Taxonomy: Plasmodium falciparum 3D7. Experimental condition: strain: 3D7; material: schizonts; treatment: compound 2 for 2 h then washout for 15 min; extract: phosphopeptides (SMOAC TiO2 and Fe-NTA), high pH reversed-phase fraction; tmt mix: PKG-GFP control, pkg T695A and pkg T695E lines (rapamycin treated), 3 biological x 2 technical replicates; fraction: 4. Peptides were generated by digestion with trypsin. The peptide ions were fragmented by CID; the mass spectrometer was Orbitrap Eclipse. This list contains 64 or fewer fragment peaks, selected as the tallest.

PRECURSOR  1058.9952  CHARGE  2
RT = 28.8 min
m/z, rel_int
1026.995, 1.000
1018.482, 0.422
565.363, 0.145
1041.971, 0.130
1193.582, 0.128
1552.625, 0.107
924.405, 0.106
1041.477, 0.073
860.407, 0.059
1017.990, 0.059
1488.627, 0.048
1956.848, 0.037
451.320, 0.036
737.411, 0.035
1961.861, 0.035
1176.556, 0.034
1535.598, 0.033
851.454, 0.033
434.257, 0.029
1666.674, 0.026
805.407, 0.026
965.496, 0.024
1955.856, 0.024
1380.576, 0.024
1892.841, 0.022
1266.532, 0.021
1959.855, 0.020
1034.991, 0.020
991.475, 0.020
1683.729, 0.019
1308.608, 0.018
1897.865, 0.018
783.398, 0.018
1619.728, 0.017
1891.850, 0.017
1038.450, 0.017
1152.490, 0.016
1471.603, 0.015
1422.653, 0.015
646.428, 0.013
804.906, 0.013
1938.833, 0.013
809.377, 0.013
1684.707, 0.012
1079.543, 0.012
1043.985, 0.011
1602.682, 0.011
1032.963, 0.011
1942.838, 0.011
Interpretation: [TMTpro]-EM[Oxidation]NNDNNNNGDNK[TMTpro]
Estimated confidence: almost certain
Other contenders: none
Mods: a TMTpro tag on the N-terminus, oxidation on M2 and a TMTpro tag on K13; Molecular formula: C70[13C]14H135N23[15N]4O34S; Precursor error: +1.0 ppm; Bond coverage: 10 of 12; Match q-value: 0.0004; Source protein: RNA helicase (PF3D7_0209800, Q9TY94); Residues: 130-142
Identified fragments: {"1026.995": "precursor-CH4SO(2+)", "565.363": "y2", "1193.582": "y8", "1552.625": "b11", "924.405": "b5", "860.407": "b5-CH4SO", "1488.627": "b11-CH4SO", "451.320": "y1", "737.411": "y4", "1176.556": "y8-NH3", "1535.598": "b11-NH3", "851.454": "y5", "434.257": "b1", "1666.674": "b12", "965.496": "y6", "1380.576": "b9", "1266.532": "b8", "1683.729": "y12", "1308.608": "y9", "1619.728": "y12-CH4SO", "1038.450": "b6", "1152.490": "b7", "1422.653": "y10", "809.377": "b4", "1079.543": "y7"}